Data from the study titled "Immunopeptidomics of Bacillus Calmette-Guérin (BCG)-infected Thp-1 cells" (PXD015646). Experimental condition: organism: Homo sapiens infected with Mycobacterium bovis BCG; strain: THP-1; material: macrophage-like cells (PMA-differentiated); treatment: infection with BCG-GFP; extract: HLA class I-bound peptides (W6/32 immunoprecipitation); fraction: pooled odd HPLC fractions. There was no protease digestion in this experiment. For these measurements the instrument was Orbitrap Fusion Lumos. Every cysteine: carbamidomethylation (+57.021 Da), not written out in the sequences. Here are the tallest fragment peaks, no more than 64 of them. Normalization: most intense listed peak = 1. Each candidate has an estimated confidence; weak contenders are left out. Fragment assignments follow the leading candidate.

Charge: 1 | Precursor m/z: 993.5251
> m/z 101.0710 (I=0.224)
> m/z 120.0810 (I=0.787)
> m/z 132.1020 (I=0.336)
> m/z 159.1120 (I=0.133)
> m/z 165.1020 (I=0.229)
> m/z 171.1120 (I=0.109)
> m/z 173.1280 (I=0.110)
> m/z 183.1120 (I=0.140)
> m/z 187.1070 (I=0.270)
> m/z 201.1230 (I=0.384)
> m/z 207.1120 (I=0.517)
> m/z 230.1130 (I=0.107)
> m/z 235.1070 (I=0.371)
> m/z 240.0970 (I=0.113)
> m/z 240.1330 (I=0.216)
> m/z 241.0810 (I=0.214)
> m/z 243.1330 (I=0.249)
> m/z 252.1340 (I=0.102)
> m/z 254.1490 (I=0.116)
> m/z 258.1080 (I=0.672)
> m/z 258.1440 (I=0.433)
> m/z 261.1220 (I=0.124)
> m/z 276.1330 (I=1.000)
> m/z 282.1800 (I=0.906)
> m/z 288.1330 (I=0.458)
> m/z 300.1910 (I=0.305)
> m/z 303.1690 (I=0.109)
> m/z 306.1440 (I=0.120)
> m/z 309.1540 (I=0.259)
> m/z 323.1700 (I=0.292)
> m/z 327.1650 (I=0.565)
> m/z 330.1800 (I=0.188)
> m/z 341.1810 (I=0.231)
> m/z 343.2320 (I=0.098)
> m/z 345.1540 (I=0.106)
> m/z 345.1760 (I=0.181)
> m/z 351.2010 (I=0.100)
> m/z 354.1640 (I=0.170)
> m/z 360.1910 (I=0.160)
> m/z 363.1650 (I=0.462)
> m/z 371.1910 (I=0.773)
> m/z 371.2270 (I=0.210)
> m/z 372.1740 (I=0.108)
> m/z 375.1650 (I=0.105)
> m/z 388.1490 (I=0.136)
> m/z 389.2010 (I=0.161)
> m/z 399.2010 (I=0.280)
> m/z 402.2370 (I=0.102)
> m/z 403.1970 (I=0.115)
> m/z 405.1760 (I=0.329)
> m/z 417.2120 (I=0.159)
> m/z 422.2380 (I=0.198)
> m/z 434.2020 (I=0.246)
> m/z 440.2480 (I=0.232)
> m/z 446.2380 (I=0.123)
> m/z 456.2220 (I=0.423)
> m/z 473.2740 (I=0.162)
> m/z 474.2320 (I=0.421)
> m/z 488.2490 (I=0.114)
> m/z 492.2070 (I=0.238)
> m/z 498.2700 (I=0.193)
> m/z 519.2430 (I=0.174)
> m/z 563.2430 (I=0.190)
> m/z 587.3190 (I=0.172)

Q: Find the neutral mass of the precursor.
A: In daltons, 992.518, from (m/z − 1.00728) × 1.

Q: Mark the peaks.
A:
mz,ion
132.10,y1
389.20,y3
201.12,b2
300.19,b3
371.23,b4
243.13,y2-18
371.19,y3-18
519.24,y4-17
440.25,b5-18
587.32,b6-18
173.13,a2
343.23,a4
101.07,imm Q
120.08,imm F

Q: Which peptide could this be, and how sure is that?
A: ISVASFQEL
Match confidence: firm